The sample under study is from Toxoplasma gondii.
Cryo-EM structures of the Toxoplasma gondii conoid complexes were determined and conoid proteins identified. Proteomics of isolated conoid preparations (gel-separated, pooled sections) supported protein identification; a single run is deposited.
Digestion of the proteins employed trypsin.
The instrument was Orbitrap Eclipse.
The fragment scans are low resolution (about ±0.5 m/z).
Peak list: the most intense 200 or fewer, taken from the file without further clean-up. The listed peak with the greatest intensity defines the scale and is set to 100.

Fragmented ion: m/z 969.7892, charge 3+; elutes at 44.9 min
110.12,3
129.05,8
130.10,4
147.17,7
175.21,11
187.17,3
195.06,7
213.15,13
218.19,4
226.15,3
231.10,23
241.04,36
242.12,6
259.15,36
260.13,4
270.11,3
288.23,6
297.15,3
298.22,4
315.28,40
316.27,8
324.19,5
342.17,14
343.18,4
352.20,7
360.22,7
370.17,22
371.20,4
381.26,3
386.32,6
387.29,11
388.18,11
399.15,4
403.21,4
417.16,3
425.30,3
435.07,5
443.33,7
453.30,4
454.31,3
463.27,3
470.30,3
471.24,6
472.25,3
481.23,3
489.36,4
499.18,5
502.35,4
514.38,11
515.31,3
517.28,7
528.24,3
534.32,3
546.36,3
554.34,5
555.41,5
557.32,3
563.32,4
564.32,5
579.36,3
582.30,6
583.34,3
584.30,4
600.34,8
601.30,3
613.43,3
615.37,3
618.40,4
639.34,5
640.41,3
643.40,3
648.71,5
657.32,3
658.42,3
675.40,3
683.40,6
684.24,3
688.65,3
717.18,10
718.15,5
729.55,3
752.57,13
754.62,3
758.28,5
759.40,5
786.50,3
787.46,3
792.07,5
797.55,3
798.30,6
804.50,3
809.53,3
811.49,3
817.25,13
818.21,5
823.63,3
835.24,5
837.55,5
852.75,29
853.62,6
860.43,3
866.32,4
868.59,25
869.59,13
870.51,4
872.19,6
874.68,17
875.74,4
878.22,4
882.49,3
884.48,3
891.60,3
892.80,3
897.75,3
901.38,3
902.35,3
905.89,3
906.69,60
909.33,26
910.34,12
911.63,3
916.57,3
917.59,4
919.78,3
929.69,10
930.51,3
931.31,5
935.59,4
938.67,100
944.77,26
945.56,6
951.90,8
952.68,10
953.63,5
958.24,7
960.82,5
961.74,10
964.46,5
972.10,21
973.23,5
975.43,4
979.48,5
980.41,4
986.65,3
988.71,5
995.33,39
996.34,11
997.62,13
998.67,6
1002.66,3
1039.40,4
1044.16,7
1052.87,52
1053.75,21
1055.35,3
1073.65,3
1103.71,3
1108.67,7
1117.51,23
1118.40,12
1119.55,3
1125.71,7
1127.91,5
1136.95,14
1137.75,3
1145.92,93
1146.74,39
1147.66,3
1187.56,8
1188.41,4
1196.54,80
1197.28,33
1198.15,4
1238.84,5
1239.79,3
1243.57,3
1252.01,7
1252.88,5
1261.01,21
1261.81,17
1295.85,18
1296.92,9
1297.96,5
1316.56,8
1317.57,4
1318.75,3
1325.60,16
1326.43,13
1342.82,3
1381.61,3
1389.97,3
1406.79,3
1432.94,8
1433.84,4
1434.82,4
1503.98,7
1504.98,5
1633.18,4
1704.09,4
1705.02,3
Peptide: EEEETGEDTALAEAHGLKEPQEAGAPAK
Conf.: 0.99
Mods: none
Elemental formula: C121H191N33O50
Calculated monoisotopic mass: 2906.3418 Da
Precursor error: +1.4 ppm
Explained intensity: 46%
Bonds covered: 24 of 27
Species: Toxoplasma gondii
Order taken from the database: P20-Q21, G24-A25
Explained peaks: y1 147.17 | y2 218.19 | y3 315.28 | y5 443.33 | y6 514.38 | y7 643.40 | y9 868.59 | y10 997.62 | y11 1125.71 | y12 1238.84 | y13 1295.85 | y14 1432.94 | y14++ 717.18 | y15 1503.98 | y15++ 752.57 | y16++ 817.25 | y17 1704.09 | y17++ 852.75 | y18++ 909.33 | y19++ 944.77 | y20++ 995.33 | y21++ 1052.87 | y22++ 1117.51 | y23++ 1145.92 | y24++ 1196.54 | y25++ 1261.01 | y26++ 1325.60 | b2 259.15 | b4 517.28 | b5 618.40 | b6 675.40 | b7 804.50 | b22++ 1197.28 | y1-H2O 129.05 | b2-H2O 241.04 | b3-H2O 370.17 | a2 231.10 | imm(H) 110.12 | b3-H2O iso1 371.20 | y6 iso1 515.31 | y9 iso1 869.59 | y10 iso1 998.67 | y12 iso1 1239.79 | y13 iso1 1296.92 | y14 iso1 1433.84 | y15 iso1 1504.98 | y17 iso1 1705.02